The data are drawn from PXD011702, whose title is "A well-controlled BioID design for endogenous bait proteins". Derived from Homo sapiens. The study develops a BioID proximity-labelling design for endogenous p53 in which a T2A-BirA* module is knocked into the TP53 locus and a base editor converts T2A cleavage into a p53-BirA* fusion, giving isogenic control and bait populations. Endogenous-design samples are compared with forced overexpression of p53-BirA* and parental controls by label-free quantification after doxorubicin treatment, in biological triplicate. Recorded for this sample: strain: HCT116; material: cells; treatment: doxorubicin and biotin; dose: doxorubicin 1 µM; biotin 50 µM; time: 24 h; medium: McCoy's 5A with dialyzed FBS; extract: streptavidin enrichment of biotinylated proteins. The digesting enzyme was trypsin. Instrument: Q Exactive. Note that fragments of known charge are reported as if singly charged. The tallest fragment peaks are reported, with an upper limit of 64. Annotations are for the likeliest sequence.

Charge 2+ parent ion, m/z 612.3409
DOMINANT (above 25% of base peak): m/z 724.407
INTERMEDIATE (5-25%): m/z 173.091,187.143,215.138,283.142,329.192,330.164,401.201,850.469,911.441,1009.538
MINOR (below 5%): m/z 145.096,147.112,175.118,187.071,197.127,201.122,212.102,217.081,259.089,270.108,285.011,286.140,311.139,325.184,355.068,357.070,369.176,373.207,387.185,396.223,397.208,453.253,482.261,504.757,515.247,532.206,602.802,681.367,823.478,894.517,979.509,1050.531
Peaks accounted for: 175.118 = y1 | 329.192 = y3 | 724.407 = y7 | 823.478 = y8 | 894.517 = y9 | 1009.538 = y10 | 215.138 = b2 | 330.164 = b3 | 401.201 = b4 | 197.127 = b2-18 | 482.261 = b5-18 | 187.143 = a2 | 373.207 = a4 | 187.071 = DA internal | 212.102 = PN internal | 286.140 = DAV internal | 396.223 = PNAI internal
Rank 1: TIDAVPNAIPGR
Confidence: confident, 99%
Close rivals: -
Monoisotopic mass: 1222.6670 Da
Matched intensity: 67%
Bonds covered: 6 of 11
Protein: BUB3-interacting and GLEBS motif-containing protein ZNF207 (ZNF207, O43670)
Protein positions: 61-72
Organism: Homo sapiens
Cleavage: one end was not made by the enzyme